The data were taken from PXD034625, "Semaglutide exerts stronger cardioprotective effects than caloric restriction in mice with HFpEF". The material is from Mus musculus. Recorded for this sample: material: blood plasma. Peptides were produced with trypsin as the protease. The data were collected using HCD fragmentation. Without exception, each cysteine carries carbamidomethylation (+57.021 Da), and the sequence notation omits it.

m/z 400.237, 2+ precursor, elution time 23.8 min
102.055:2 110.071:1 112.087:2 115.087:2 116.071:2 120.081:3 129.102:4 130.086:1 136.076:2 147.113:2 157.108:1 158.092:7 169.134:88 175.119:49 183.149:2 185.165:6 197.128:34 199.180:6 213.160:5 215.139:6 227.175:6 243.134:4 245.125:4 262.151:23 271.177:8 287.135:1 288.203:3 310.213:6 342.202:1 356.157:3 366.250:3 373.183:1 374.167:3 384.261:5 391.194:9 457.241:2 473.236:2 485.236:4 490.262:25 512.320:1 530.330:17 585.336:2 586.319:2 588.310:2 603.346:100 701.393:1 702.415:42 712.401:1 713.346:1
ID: PVLVESR (near certain)
Modifications: none
Chemical formula: C35H62N10O11
Theoretical neutral mass: 798.4600 Da
Intensity explained: 81%
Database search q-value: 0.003
Source protein: Sulfhydryl oxidase 1 (Qsox1, Q8BND5)
Protein positions: 253-259
Protein's organism: Mus musculus
What each peak is:
102.055 2 immonium E
110.071 1 unknown
112.087 2 immonium R-NH3
115.087 2 unknown
116.071 2 unknown
120.081 3 unknown
129.102 4 unknown
130.086 1 unknown
136.076 2 unknown
147.113 2 unknown
157.108 1 y_1-H2O
158.092 7 y_1-NH3
169.134 88 a_2
175.119 49 y_1
183.149 2 unknown
185.165 6 int VL-CO
197.128 34 b_2
199.180 6 unknown
213.160 5 int VL
215.139 6 unknown
227.175 6 unknown
243.134 4 unknown
245.125 4 y_2-NH3
262.151 23 y_2
271.177 8 unknown
287.135 1 unknown
288.203 3 unknown
310.213 6 b_3
342.202 1 int LVE
356.157 3 unknown
366.250 3 unknown
373.183 1 y_3-H2O
374.167 3 y_3-NH3
384.261 5 unknown
391.194 9 y_3
457.241 2 unknown
473.236 2 y_4-NH3
485.236 4 unknown
490.262 25 y_4
512.320 1 unknown
530.330 17 unknown
585.336 2 y_5-H2O
586.319 2 y_5-NH3
588.310 2 unknown
603.346 100 y_5
701.393 1 unknown
702.415 42 y_6
712.401 1 unknown
713.346 1 unknown